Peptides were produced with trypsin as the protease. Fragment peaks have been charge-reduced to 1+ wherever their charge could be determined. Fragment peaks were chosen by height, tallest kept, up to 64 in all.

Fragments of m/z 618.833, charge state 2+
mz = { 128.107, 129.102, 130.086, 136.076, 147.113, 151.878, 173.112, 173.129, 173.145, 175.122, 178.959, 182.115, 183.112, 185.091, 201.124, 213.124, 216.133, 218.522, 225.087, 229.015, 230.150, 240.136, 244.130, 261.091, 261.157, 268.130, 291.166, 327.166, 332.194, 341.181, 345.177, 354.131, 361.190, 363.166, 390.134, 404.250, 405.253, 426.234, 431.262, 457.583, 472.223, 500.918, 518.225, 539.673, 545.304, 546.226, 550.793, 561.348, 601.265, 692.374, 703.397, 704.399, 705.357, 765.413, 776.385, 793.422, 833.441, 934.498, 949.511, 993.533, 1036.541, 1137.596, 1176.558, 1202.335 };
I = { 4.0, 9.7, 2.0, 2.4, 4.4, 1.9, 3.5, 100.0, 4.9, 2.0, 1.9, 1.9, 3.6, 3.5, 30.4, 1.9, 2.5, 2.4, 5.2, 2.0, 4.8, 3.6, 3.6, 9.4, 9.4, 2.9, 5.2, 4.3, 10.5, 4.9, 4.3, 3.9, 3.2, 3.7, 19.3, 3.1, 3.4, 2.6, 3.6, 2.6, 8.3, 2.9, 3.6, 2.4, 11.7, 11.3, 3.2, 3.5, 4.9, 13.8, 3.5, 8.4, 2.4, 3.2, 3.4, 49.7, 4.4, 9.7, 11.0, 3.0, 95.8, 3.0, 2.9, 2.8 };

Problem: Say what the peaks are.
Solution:
ion	m/z
a2	173.129
y10	1036.541
y7	793.422
b2	201.124
y5	545.304
y9	949.511
y3	332.194
y1-H2O	129.102
y2	261.157
y1	147.113
b4	345.177
b4-H2O	327.166
int(TFN)	363.166
y2-NH3	244.130
b2-H2O	183.112
y4	431.262
int(FNV)	361.190
b5-H2O	426.234
y1-NH3	130.086

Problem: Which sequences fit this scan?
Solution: SISGVTFNVANK [confident]

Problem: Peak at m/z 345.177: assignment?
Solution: The signal at m/z 345.177 is annotated b4: the first 4 residues (SISG), charge 1+.

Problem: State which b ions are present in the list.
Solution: b2 and b4.

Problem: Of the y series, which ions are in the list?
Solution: y1, y2, y3, y4, y5, y7, y9 and y10.